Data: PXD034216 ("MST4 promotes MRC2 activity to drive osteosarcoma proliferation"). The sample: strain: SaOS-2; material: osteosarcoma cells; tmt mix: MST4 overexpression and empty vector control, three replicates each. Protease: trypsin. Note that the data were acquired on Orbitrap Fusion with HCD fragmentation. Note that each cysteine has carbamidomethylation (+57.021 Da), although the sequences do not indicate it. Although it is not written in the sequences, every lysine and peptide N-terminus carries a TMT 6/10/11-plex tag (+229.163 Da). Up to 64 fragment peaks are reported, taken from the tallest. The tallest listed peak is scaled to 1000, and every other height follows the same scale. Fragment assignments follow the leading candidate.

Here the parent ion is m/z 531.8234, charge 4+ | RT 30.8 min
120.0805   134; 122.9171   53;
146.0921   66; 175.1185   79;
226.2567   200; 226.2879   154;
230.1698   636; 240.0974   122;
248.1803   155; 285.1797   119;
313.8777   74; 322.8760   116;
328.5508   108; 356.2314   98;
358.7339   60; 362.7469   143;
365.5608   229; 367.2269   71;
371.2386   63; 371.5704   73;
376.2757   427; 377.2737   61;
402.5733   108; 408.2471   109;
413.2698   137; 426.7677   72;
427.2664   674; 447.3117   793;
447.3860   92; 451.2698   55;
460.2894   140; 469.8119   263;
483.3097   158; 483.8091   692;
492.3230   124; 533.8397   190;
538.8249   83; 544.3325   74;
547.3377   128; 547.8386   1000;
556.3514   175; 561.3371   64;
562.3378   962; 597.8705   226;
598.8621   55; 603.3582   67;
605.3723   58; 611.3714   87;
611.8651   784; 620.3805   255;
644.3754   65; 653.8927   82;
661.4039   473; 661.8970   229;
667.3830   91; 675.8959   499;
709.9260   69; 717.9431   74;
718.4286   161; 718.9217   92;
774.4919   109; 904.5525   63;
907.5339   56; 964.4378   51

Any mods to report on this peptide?
No modification to report.

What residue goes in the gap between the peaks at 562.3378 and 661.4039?
The spacing of 99.0661 matches valine (V), whose residue mass is 99.0684.

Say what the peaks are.
y(1)+ +K at 376.2757, y(2)+ +A at 447.3117, y(3)+ +D at 562.3378, y(4)+ +V at 661.4039, y(5)+ +L at 774.4919, b(1)+ +H at 367.2269, b(2)++ +K at 362.7469, b(3)++ +E at 427.2664, b(3)+++ at 285.1797, b(4)++ +L at 483.8091, b(4)+++ at 322.8760, b(5)++ +Q at 547.8386, b(5)+++ at 365.5608, b(6)++ +Q at 611.8651, b(6)+++ at 408.2471, b(7)++ +Q at 675.8959, y(3)-H2O+ at 544.3325, y(4)-NH3+ at 644.3754, b(5)-H2O++ at 538.8249, b(6)-NH3++ at 603.3582, b(7)-NH3++ at 667.3830, cleaved tag at 230.1698

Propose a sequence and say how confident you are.
HKELQQQLVDAK (99%)

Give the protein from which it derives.
Gamma-taxilin (TXLNG, Q9NUQ3), residues 296 to 307.

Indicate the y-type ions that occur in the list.
y1, y2, y3, y4 and y5.

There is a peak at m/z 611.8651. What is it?
For m/z 611.8651, the assignment is b(6)++: the first 6 residues (HKELQQ), charge 2+.

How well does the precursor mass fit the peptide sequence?
Calculated m/z: 531.8241; error: -1.2 ppm.